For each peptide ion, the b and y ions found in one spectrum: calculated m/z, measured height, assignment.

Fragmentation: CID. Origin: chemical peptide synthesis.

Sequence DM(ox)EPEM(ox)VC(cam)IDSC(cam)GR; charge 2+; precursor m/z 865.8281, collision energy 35
263.070 7 b2
392.112 30 b3
392.171 30 y3
434.176 1 y7++
479.203 49 y4
489.165 2 b4
557.228 2 y9++
594.230 69 y5
618.208 6 b5
621.749 2 y10++
670.276 91 y11++
707.314 26 y6
734.797 27 y12++
765.243 15 b6
808.315 11 y13++
867.345 1 y7
966.413 32 y8
1024.342 13 b8
1113.449 21 y9
1137.426 31 b9
1242.491 4 y10
1252.453 17 b10
1339.485 100 b11
1339.544 100 y11
1468.587 10 y12
1499.516 4 b12
1556.537 3 b13

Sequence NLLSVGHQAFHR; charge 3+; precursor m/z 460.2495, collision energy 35
156.593 1 y2++
175.119 1 y1
228.134 9 b2
230.127 1 y3++
312.178 1 y2
329.675 1 y5++
341.218 7 b3
361.203 1 b7++
398.204 1 y6++
425.233 1 b8++
426.715 7 y7++
428.250 1 b4
459.246 1 y3
476.249 5 y8++
519.765 38 y9++
527.319 1 b5
530.283 1 y4
576.307 100 y10++
584.340 1 b6
602.815 1 b11++
632.849 1 y11++
658.342 1 y5
721.399 1 b7
795.401 1 y6
849.458 1 b8
852.422 1 y7
951.491 1 y8
1067.563 1 b10

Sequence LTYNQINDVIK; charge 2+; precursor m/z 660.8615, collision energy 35
215.139 7 b2
260.197 24 y2
351.213 1 y6++
359.265 15 y3
378.202 4 b3
415.243 9 y7++
472.264 11 y8++
474.292 97 y4
492.245 16 b4
553.796 93 y9++
588.335 100 y5
604.320 26 y10++
620.304 24 b5
701.419 71 y6
733.388 13 b6
829.478 89 y7
847.431 28 b7
943.521 42 y8
962.458 11 b8
1061.526 15 b9
1106.584 36 y9
1174.610 16 b10
1207.632 4 y10

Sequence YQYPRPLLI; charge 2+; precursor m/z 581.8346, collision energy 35
245.186 4 y2
292.129 62 b2
306.216 1 y5++
358.270 1 y3
403.203 1 b6++
436.274 3 y7++
455.193 42 b3
455.323 42 y4
459.745 2 b7++
500.303 2 y8++
516.287 57 b8++
552.245 2 b4
611.424 3 y5
708.346 85 b5
708.477 85 y6
805.399 1 b6
871.540 100 y7
918.483 9 b7
1031.567 11 b8